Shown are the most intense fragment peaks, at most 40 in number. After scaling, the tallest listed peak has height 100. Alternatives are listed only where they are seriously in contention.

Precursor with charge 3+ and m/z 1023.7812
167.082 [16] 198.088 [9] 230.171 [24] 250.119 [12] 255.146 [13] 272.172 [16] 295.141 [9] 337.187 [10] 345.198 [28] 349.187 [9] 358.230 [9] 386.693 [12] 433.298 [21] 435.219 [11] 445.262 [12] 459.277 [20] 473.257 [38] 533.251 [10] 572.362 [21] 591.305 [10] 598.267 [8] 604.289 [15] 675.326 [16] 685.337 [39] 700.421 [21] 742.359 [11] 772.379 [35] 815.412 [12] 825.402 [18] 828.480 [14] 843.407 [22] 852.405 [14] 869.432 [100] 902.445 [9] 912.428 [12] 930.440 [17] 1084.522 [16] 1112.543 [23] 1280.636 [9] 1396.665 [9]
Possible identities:
  [TMT6plex]-DQPDGTSLS[Phospho]PAQS[Phospho]PSQSQPPAAC[Carbamidomethyl]TPR	95%
Elemental formula: C117[13C]4H196N35[15N]O51P2S
Calculated mass: 3068.3151 Da
From protein: Myosin phosphatase Rho-interacting protein (Mprip, P97434)
Precursor neutral mass: 3068.322 Da
Order not fixed by the main ion series: P3-D4, L8-S13, P14-Q16, S17-Q18, C23-T24, P25-R26
Explained peaks:
- whole tag, 230.17
- y2-NH3, 255.15
- y2, 272.17
- internal PPAA, 337.19
- b1, 345.20
- y7²⁺, 386.69
- y8²⁺, 435.22
- a2, 445.26
- b2, 473.26
- y4, 533.25
- internal PPAAC[Carbamidomethyl]T, 598.27
- y5, 604.29
- y6, 675.33
- b4, 685.34
- b5, 742.36
- y7, 772.38
- a6, 815.41
- b6-H2O, 825.40
- b6, 843.41
- y8-NH3, 852.41
- y8, 869.43
- a7, 902.45
- b7-H2O, 912.43
- b7, 930.44
- y10, 1084.52
- b9-H3PO4, 1112.54
- b11-H3PO4, 1280.64
- y13, 1396.67

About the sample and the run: The sample comes from Mus musculus.